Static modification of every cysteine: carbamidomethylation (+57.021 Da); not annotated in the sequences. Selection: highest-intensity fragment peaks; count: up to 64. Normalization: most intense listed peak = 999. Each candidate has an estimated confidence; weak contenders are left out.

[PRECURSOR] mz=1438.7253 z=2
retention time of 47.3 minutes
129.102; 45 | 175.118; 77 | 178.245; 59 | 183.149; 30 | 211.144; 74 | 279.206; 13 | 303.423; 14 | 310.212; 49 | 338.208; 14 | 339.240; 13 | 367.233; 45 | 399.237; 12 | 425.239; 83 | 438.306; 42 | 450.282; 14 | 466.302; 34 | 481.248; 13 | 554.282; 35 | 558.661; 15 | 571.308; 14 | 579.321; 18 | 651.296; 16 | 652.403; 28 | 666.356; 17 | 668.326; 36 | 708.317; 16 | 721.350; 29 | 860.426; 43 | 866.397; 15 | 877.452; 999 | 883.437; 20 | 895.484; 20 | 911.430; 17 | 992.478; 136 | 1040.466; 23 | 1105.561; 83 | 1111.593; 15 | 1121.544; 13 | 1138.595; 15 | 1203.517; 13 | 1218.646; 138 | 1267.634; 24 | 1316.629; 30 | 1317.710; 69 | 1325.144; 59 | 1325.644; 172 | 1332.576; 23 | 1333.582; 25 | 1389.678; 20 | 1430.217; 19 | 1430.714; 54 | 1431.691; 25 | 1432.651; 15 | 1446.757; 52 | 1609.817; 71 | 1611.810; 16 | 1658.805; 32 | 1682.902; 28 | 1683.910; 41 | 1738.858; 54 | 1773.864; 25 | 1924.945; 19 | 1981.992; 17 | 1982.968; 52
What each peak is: y7 (877.452) | y22 2+ isotope (1325.644) | y10 (1218.646) | y8 (992.478) | int PLVD (425.239) | y9 (1105.561) | y1 (175.118) | b2-NH3 (211.144) | y13 (1609.817) | y11 (1317.710) | y22 2+ (1325.144) | parent-NH3 2+ isotope (1430.714) | y14 (1738.858) | b17-NH3 (1982.968) | y12 (1446.757) | int PLV (310.212) | y7-NH3 (860.426) | b4 (438.306) | int PLVDEN (668.326) | int PLVDE (554.282) | b14 (1658.805) | y22-NH3 2+ (1316.629) | b6 (652.403) | b11 (1267.634) | b8 (895.484) | parent-NH3 2+ (1430.217) | y15 (1924.945) | y4 (579.321) | y5 (666.356) | b10 (1138.595) | y3 (450.282) | int KPL (339.240)
Proposed sequence: VKPLVDENGWEYEVLLDPNSEFKR
Conf.: 99%
Alternatives: none
PTMs: none | Formula: C131H198N32O41 | Monoisotopic mass: 2875.4392 Da | Precursor error: -1.1 ppm | Matched intensity: 79% | Cleavages seen: 17 of 23

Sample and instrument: Organism of origin: Prevotella intermedia ATCC 25611 = DSM 20706. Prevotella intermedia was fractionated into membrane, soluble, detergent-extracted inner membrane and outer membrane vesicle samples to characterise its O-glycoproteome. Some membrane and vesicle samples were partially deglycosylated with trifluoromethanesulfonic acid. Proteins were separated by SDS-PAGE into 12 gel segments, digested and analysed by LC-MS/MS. Proteins were proteolysed with trypsin. What were the spectra measured on? Orbitrap Fusion Lumos.